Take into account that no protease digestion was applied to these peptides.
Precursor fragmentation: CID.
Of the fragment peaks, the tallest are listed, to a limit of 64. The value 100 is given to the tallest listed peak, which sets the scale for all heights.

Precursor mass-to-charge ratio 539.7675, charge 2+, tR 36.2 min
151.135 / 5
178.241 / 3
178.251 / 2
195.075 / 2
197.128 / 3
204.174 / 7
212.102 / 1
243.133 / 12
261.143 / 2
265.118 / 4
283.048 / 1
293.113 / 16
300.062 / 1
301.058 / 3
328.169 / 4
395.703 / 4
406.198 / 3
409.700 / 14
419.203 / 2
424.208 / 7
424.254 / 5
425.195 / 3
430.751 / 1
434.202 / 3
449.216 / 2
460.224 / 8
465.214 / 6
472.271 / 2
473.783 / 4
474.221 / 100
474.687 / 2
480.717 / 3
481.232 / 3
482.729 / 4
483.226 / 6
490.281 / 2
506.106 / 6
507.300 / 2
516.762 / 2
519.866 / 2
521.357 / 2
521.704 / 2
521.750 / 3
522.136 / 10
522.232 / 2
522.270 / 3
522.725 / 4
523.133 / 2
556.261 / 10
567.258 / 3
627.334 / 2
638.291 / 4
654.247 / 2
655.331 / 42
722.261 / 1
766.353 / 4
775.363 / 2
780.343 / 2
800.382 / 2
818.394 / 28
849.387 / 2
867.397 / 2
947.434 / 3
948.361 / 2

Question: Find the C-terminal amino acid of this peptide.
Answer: Leucine or isoleucine [L/I].

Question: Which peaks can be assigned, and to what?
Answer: y(2) at 261.143; y(3) at 424.208; y(6) at 775.363; b(3) at 419.203; b(4) at 556.261; b(5) at 655.331; b(5)(2+) at 328.169; b(6) at 818.394; b(6)(2+) at 409.700; b(7) at 947.434; b(7)(2+) at 474.221; y(2)-H2O at 243.133; y(3)-H2O at 406.198; b(6)-H2O at 800.382; b(7)-H2O(2+) at 465.214; a(5) at 627.334; int YE-CO at 265.118; int YE at 293.113

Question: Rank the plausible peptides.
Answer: FRDHVYEL - 99%

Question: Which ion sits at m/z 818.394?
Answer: The peak at m/z 818.394 is assigned to b(6), which represents the first 6 residues (FRDHVY), charge 1+.

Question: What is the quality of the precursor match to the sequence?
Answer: The error is -3.6 ppm, given a calculated m/z of 539.7694.